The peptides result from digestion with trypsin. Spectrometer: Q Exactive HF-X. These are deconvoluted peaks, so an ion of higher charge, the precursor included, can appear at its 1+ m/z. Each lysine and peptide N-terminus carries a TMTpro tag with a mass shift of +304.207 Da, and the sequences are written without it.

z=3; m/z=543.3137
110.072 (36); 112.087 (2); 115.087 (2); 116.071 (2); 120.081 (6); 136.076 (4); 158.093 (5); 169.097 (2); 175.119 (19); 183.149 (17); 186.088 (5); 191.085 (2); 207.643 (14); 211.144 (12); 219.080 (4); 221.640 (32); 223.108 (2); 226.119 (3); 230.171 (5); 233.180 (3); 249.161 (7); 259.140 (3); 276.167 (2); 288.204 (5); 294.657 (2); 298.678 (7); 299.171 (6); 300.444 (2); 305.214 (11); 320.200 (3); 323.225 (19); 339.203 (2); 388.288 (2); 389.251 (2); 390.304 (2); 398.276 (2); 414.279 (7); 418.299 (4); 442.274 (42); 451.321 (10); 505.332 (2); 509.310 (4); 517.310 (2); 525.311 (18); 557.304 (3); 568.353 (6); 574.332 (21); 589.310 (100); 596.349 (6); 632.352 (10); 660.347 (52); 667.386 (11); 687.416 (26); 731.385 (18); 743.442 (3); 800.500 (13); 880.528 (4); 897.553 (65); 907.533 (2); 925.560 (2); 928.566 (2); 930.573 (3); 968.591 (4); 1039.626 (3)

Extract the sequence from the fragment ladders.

Neutral mass 1626.919 Da (precursor m/z 543.3137, 3+).

The y ladder begins at 19.018 (water plus a proton) and is read from the C-terminus:
y1 175.119: +156.101 = R
y2 276.167: +101.048 = T
y3 389.251: +113.084 = L/I
y4 517.310: +128.059 = Q
y5 574.332: +57.022 = G
y6 687.416: +113.084 = L/I
y7 800.500: +113.084 = L/I
y8 897.553: +97.053 = P
y9 968.591: +71.038 = A
y10 1039.626: +71.035 = A
From the last y ion up to MH+: 588.30 = perhaps H + M(+15.99), after taking off the terminal +304.21 (order unknown)

Series: b; read from: N-terminus; start: a proton (1.007):
b1 442.274: +441.267 = H with the terminal +304.21
b2 589.310: +147.036 = M(+15.99)
b3 660.347: +71.037 = A
b4 731.385: +71.038 = A

The peptide that matches is HM(ox)AAPLIGQLTR, with a calculated mass of 1626.920 Da. These steps cannot tell L from I.

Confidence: 0.99
Identified fragments: {"b2": 589.310, "y8": 897.553, "b3": 660.347, "b1": 442.274, "immonium H": 110.072, "b1^2": 221.640, "y6": 687.416, "y5": 574.332, "y1": 175.119, "b4": 731.385, "b2-CH4SO": 525.311, "int. PL-CO": 183.149, "y7": 800.500, "int. PL": 211.144, "tag ion": 305.214, "b4-CH4SO": 667.386, "a3": 632.352, "a1": 414.279, "int. IGQ": 299.171, "b3-CH4SO": 596.349, "y1-NH3": 158.093, "int. GQ": 186.088, "y9": 968.591, "y8-NH3": 880.528, "int. M(ox)A": 219.080, "int. PLIGQ": 509.310, "y10": 1039.626, "y2-NH3": 259.140, "y5-NH3": 557.304, "immonium R-NH3": 112.087, "y2": 276.167, "y4": 517.310, "y3": 389.251, "int. M(ox)A-CO": 191.085, "int. AP": 169.097}